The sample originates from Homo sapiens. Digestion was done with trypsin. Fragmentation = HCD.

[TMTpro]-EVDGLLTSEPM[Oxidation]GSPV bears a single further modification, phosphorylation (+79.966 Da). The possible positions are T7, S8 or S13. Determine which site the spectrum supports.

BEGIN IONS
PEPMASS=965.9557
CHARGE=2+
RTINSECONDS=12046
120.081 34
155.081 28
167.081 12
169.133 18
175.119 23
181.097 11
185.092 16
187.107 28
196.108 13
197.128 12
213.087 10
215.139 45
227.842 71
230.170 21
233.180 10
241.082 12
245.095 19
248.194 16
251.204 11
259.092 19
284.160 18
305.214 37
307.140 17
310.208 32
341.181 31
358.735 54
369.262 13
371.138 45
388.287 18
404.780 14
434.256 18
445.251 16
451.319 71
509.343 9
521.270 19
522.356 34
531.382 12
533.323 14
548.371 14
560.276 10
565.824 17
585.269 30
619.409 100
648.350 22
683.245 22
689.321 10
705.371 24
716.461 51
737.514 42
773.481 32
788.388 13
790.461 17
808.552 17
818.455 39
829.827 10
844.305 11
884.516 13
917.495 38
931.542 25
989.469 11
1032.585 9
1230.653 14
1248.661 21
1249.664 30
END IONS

S13, not S8, is consistent with y6 at 683.245 and b9 at 1248.661. A fit to y6 at 683.245, b7 at 1032.585 and b9 at 1248.661 is obtained with S13 and not with T7. Answer: S13 ([TMTpro]-EVDGLLTSEPM[Oxidation]GS[Phospho]PV).

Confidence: near certain
Assignments:
y2-H2O	197.128
y2	215.139
y3-H3PO4	284.160
tag ion	305.214
y4-H3PO4	341.181
b1	434.256
b2	533.323
y6-H3PO4	585.269
b3	648.350
y6	683.245
b4	705.371
a5	790.461
b5	818.455
b6	931.542
b7	1032.585
b9-H2O	1230.653
b9	1248.661
b9 isotope	1249.664